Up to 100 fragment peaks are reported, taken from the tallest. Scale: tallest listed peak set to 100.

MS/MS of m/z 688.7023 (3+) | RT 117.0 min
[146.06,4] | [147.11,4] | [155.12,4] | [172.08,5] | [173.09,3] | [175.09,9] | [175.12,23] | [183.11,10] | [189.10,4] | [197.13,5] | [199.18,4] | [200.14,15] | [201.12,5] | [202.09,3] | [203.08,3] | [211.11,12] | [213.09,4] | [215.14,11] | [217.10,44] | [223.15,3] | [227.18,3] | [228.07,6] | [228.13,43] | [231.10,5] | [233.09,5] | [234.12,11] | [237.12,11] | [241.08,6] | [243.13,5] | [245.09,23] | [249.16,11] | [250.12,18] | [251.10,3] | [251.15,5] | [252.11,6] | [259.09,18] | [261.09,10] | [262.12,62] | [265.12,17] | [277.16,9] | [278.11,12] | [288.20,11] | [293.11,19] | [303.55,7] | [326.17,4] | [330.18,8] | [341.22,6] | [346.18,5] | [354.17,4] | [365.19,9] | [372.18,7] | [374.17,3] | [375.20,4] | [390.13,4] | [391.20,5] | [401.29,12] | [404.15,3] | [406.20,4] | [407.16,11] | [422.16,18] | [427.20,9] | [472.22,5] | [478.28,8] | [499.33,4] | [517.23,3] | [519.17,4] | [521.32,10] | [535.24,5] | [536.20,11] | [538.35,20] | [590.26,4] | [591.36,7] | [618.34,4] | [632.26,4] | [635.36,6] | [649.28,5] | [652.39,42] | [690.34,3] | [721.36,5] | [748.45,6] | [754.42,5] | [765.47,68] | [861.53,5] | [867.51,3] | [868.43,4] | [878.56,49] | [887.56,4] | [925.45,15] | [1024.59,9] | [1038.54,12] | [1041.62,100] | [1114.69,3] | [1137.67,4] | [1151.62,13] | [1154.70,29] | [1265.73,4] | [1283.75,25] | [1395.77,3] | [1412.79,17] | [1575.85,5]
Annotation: y(1) +R at 175.12, y(2) +L at 288.20, y(3) +I at 401.29, y(4) +H at 538.35, y(5) +N at 652.39, y(6) +L at 765.47, y(7) +I at 878.56, y(8) +Y at 1041.62, y(8)^2+ at 521.32, y(9) +I at 1154.70, y(10) +E at 1283.75, y(11) +E at 1412.79, y(12) +Y at 1575.85, b(2) +FN at 262.12, b(3) +L at 375.20, y(5)-NH3 at 635.36, y(6)-NH3 at 748.45, y(7)-NH3 at 861.53, y(8)-NH3 at 1024.59, y(9)-NH3 at 1137.67, y(10)-H2O at 1265.73, y(11)-NH3 at 1395.77, b(2)-NH3 at 245.09, b(4)-NH3 at 472.22, a(2) at 234.12, internal-IL-CO at 199.18, internal-NL-CO at 200.14, internal-EI-CO at 215.14, internal-HI-CO at 223.15, internal-IL at 227.18, internal-NL at 228.13, internal-EE-CO at 231.10, internal-EE-H2O at 241.08, internal-EI at 243.13, internal-IY-CO at 249.16, internal-NY-CO at 250.12, internal-HI at 251.15, internal-NH at 252.11, internal-EE at 259.09, internal-YE-CO at 265.12, internal-IY at 277.16, internal-NY at 278.11, internal-YE at 293.11, internal-ILN at 341.22, internal-EEI-H2O at 354.17, internal-LNH at 365.19, internal-EEI at 372.18, internal-LNY at 391.20, internal-YEE-H2O at 404.15, internal-EIY at 406.20, internal-NYE at 407.16, internal-YEE at 422.16, internal-ILNH at 478.28, internal-YEEI at 535.24, internal-NYEE at 536.20
Sequence: FNLNYEEIYILNHILR
P(correct): 0.99
Other candidates: nothing close
Error: +0.5 ppm
Matched intensity: 74%
Cleavages seen: 14 of 15
From protein: HTH-type transcriptional regulator SarR (sarR, Q7A2M3)
Location: 28-43
Order taken from the database: F1-N2

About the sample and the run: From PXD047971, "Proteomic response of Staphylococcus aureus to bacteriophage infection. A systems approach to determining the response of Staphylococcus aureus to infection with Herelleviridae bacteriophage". Sample: Staphylococcus aureus. enzyme=trypsin. Run on Q Exactive HF.